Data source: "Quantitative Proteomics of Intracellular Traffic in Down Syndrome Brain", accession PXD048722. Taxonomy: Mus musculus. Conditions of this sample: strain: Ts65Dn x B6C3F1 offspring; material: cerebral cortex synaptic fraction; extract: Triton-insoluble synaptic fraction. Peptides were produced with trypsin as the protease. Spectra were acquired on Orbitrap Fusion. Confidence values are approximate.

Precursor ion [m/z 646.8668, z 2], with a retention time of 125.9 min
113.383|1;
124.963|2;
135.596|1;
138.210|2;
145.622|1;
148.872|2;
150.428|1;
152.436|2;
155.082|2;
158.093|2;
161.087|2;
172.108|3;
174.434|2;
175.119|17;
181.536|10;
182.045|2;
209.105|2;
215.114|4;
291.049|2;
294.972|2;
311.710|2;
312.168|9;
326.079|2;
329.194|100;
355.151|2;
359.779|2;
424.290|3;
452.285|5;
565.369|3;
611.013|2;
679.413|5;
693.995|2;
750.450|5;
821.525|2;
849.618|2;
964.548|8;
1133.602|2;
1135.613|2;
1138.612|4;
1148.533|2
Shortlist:
#1 (tmtpro)-FLNAVDPGR: 0.99
Mods: a TMTpro tag on the N-terminus | Theoretical neutral mass: 1291.7209 Da | Precursor error: -1.5 ppm | Protein match: Spectrin alpha chain, erythrocytic 1 (Spta1, P08032) | Species: Mus musculus
Annotation: internal PG = 155.082; y1-NH3 = 158.093; y1 = 175.119; y2-NH3 = 215.114; y3-NH3 = 312.168; y3 = 329.194; a1 = 424.290; b1 = 452.285; b2 = 565.369; b3 = 679.413; b4 = 750.450; b6 = 964.548